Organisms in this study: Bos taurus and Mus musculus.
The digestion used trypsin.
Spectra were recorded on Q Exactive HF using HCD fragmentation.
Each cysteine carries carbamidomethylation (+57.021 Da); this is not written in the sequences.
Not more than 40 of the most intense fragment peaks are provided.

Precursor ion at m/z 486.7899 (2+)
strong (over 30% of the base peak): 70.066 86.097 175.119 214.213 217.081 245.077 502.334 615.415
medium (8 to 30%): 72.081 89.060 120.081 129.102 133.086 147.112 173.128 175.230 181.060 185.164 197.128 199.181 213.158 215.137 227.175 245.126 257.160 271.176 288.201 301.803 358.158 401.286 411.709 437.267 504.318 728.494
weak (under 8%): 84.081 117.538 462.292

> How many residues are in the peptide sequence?
8 amino acid residues.

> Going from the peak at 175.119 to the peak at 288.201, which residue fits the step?
Observed difference: 113.082. Matching residue: leucine or isoleucine (L/I). Residue mass: 113.084.

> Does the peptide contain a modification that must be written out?
No, there is none to report.

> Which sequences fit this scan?
* DELLTIIR (0.99)

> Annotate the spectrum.
ion	m/z
imm. L/I	86.097
y_1+	175.119
int. LT-H2O	197.128
int. LL-CO	199.181
int. LT	215.137
a_2+	217.081
int. LL	227.175
b_2+	245.077
y_2-NH3+	271.176
y_2+	288.201
b_3+	358.158
y_3+	401.286
y_4+	502.334
y_5+	615.415
y_6+	728.494

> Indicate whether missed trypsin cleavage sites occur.
It has none.

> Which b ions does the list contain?
b2 and b3.